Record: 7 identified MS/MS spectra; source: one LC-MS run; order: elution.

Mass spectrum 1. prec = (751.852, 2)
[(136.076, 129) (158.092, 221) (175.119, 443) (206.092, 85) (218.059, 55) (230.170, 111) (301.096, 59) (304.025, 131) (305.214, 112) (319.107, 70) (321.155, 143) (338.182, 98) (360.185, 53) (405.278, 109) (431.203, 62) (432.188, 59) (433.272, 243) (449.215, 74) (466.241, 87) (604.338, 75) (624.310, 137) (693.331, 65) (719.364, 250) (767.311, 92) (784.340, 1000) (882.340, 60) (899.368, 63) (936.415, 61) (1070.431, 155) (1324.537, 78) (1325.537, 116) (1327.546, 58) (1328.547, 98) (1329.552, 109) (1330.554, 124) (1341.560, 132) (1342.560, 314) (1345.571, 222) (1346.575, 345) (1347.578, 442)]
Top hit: (tmtpro)-QGNDC(cam)GTQYR (confidence 99%)
Theoretical neutral mass: 1501.6904 Da
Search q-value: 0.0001
Species: Rattus norvegicus
Identified fragments: 136.076 is Y immonium; 158.092 is y1-17; 175.119 is y1; 218.059 is C(cam)G internal; 301.096 is C(cam)GT-18 internal; 305.214 is cleaved tag; 319.107 is C(cam)GT internal; 321.155 is y2-17; 338.182 is y2; 405.278 is a1; 433.272 is b1; 449.215 is y3-17; 466.241 is y3; 604.338 is b3; 624.310 is y5; 719.364 is b4; 767.311 is y6-17; 784.340 is y6; 882.340 is y7-17; 899.368 is y7; 936.415 is b6; 1070.431 is y9

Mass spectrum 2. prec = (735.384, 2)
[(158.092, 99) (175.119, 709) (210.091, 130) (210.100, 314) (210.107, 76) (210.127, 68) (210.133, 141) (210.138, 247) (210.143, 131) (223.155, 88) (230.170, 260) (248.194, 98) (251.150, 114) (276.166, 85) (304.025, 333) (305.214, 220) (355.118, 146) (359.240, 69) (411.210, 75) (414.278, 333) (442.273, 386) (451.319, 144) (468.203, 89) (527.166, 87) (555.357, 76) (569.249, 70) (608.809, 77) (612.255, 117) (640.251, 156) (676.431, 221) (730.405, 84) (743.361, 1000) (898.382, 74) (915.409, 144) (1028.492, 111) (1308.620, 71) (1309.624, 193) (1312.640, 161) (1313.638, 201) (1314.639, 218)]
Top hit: (tmtpro)-HIGDGC(cam)HLTR (confidence 99%)
Theoretical neutral mass: 1468.7530 Da
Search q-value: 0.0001
Species: Rattus norvegicus
Identified fragments: 158.092 is y1-17; 175.119 is y1; 223.155 is HL-28 internal; 251.150 is HL internal; 276.166 is y2; 305.214 is cleaved tag; 355.118 is GC(cam)H internal; 414.278 is a1; 442.273 is b1; 468.203 is GC(cam)HL internal; 555.357 is b2; 743.361 is y6; 898.382 is y8-17; 915.409 is y8; 1028.492 is y9

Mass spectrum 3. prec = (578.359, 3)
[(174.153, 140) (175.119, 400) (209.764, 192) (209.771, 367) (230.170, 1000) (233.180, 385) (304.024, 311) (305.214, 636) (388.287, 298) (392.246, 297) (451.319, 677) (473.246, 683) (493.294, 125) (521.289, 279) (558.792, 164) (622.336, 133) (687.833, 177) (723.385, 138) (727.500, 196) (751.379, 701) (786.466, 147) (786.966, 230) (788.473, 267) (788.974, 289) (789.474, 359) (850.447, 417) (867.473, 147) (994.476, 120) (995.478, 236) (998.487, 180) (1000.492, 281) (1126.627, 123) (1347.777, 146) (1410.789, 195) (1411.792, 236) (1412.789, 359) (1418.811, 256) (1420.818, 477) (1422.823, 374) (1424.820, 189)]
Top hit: (tmtpro)-SETEVK(tmtpro)K(tmtpro) (confidence 99%)
Theoretical neutral mass: 1732.0552 Da
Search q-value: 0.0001
Identified fragments: 305.214 is cleaved tag; 392.246 is b1; 451.319 is y1; 493.294 is a2; 521.289 is b2; 622.336 is b3; 723.385 is a4; 751.379 is b4; 850.447 is b5

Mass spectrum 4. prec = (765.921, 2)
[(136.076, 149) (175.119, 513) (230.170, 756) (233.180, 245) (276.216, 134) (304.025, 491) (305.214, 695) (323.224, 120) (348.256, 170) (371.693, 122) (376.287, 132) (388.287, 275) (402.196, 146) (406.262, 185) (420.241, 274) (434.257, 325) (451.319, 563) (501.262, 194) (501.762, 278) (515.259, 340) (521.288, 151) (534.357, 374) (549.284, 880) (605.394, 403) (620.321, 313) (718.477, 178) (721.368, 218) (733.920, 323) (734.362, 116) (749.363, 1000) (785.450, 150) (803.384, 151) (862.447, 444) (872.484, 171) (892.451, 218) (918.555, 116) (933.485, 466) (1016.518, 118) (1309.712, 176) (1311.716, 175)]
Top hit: (tmtpro)-EDAELAM(ox)K(tmtpro) (confidence 99%)
Theoretical neutral mass: 1529.8256 Da
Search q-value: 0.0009
Species: Rattus norvegicus
Identified fragments: 305.214 is cleaved tag; 406.262 is a1; 434.257 is b1; 451.319 is y1; 521.288 is a2; 534.357 is y2-64; 549.284 is b2; 605.394 is y3-64; 620.321 is b3; 718.477 is y4-64; 721.368 is a4; 733.920 is parent-64^2+; 749.363 is b4; 862.447 is b5; 918.555 is y6-64; 933.485 is b6; 1016.518 is b7-64

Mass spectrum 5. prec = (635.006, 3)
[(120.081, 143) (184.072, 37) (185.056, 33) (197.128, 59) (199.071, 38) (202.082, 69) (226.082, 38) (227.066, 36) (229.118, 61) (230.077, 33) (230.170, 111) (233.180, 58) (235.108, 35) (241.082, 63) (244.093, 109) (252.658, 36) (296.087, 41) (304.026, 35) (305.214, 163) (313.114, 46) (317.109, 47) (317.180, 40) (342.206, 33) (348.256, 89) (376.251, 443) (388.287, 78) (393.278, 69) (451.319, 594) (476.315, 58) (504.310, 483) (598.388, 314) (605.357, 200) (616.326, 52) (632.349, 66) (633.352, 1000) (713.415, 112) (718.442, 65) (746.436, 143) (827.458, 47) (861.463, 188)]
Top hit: (tmtpro)-AQEIDQSNDFK(tmtpro) (confidence 99%)
Theoretical neutral mass: 1901.9980 Da
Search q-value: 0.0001
Species: Rattus norvegicus
Identified fragments: 120.081 is F immonium; 184.072 is SN-18 internal; 202.082 is SN internal; 229.118 is ID internal; 230.077 is ND internal; 244.093 is DQ internal; 305.214 is cleaved tag; 317.109 is SND internal; 348.256 is a1; 376.251 is b1; 451.319 is y1; 476.315 is a2; 504.310 is b2; 598.388 is y2; 605.357 is a3; 616.326 is b3-17; 633.352 is b3; 713.415 is y3; 718.442 is a4; 746.436 is b4; 827.458 is y4; 861.463 is b5

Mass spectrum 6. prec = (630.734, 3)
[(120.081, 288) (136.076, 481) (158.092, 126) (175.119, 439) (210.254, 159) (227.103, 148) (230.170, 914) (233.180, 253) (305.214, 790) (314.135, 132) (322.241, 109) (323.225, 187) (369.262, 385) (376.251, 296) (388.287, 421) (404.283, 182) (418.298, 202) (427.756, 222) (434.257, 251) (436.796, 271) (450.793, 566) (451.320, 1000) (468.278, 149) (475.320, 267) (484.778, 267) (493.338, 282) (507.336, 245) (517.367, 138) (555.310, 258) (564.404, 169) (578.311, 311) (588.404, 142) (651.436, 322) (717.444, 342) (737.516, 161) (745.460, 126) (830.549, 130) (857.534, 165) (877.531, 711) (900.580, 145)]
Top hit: (tmtpro)-K(tmtpro)YLPESLK(tmtpro) (confidence 99%)
Theoretical neutral mass: 1889.1808 Da
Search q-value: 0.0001
Identified fragments: 136.076 is Y immonium; 305.214 is cleaved tag; 314.135 is PES internal; 369.262 is b1^2+; 450.793 is b2^2+; 451.320 is y1; 507.336 is b3^2+; 564.404 is y2; 651.436 is y3; 737.516 is b1; 877.531 is y5; 900.580 is b2

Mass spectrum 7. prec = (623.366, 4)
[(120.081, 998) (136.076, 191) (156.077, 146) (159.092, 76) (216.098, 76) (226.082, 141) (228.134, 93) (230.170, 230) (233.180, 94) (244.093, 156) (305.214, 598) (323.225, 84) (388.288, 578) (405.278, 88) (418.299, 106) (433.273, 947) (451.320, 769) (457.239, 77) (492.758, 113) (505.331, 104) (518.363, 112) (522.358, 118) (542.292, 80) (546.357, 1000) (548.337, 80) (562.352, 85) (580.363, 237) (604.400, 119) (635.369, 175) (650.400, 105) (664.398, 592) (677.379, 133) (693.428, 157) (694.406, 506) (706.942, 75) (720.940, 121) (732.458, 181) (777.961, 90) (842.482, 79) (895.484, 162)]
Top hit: (tmtpro)-QLFSDK(tmtpro)LNEINEK(tmtpro) (confidence 99%)
Theoretical neutral mass: 2489.4311 Da
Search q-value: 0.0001
Species: Rattus norvegicus
Identified fragments: 120.081 is F immonium; 216.098 is NE-28 internal; 226.082 is NE-18 internal; 228.134 is LN internal; 244.093 is NE internal; 305.214 is cleaved tag; 405.278 is a1; 433.273 is b1; 451.320 is y1; 518.363 is a2; 546.357 is b2; 548.337 is DK(tmtpro) internal; 562.352 is y2-18; 580.363 is y2; 635.369 is SDK(tmtpro) internal; 664.398 is b6^2+; 677.379 is y3-17; 693.428 is b3; 694.406 is y3; 720.940 is b7^2+; 777.961 is b8^2+; 842.482 is b9^2+; 895.484 is b5

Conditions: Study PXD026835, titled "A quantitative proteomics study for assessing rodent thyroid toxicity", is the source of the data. Species of origin: Rattus norvegicus. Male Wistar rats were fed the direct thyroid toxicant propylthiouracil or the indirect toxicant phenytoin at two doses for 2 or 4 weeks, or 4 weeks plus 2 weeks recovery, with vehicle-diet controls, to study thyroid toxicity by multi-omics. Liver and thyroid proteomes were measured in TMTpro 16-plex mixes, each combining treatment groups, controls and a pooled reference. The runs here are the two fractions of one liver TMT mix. Tissue lysed in RIPA buffer with inhibitors; SP3 digestion with trypsin; TMTpro 16-plex labelling; two fractions; nano-LC (UltiMate 3000, NanoMate ESI) on Q Exactive HF, top-15 data-dependent acquisition. The sample: strain: Wistar (RjHan:WI), male; material: liver; fraction: 2. The proteins had been digested by trypsin. MS instrument: Q Exactive HF | fragmentation: HCD.